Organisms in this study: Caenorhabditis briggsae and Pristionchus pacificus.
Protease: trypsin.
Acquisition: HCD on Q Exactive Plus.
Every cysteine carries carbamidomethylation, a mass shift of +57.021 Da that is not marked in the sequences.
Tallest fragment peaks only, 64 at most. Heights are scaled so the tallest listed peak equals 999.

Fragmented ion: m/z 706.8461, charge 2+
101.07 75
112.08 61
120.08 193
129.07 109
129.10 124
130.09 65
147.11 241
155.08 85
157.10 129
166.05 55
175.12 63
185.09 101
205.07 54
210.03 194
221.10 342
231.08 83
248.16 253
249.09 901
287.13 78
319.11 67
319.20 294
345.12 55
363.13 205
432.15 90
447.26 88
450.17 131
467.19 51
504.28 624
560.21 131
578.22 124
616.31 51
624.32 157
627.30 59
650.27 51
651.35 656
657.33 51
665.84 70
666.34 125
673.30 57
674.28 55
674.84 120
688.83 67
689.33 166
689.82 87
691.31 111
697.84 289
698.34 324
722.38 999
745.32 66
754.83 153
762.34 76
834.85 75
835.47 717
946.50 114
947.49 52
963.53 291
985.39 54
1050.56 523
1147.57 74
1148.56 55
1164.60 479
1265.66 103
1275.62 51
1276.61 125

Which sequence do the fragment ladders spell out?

Precursor m/z 706.8461 at 2+ works out to 1411.678 Da neutral mass.

y ladder from the C-terminus, baseline water + proton = 19.018:
y1 147.11: +128.09 = K
y2 248.16: +101.05 = T
y3 319.20: +71.04 = A
y4 447.26: +128.06 = Q
y5 504.28: +57.02 = G
y6 651.35: +147.07 = F
y7 722.38: +71.03 = A
y8 835.47: +113.09 = L/I
y9 963.53: +128.06 = Q
y10 1050.56: +87.03 = S
y11 1164.60: +114.04 = N
y12 1265.66: +101.06 = T
From: last y ion; to: whole peptide (MH+); difference: 147.02 = M(+15.99)

b series, read from the N-terminus, beginning at a proton (1.007):
b2 249.09: +248.08 = tentatively M(+15.99) + T, order unknown
b3 363.13: +114.04 = N
b4 450.17: +87.04 = S
b5 578.22: +128.05 = Q
b6 691.31: +113.09 = L/I
b7 762.34: +71.03 = A

The matched peptide reads M[Oxidation]TNSQLAFGQATK and has a calculated mass of 1411.677 Da. Caveat: nothing in these steps tells L from I.

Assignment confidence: near certain, 99%
Explained peaks:
722.38 y7
249.09 b2
835.47 y8
651.35 y6
504.28 y5
1050.56 y10
1164.60 y11
221.10 a2
698.34 prec-18(2+) iso1
319.20 y3
963.53 y9
697.84 prec-18(2+)
248.16 y2
147.11 y1
363.13 b3
120.08 imm(F)
624.32 y12-18(2+)
450.17 b4
560.21 b5-18
129.10 y1-18
578.22 b5
674.84 prec-64(2+)
946.50 y9-17
691.31 b6
1265.66 y12
185.09 b2-64
432.15 b4-18
447.26 y4
231.08 b2-18
762.34 b7
101.07 imm(Q)
1147.57 y11-17
745.32 b7-17
130.09 y1-17
673.30 b6-18
345.12 b3-18
674.28 b6-17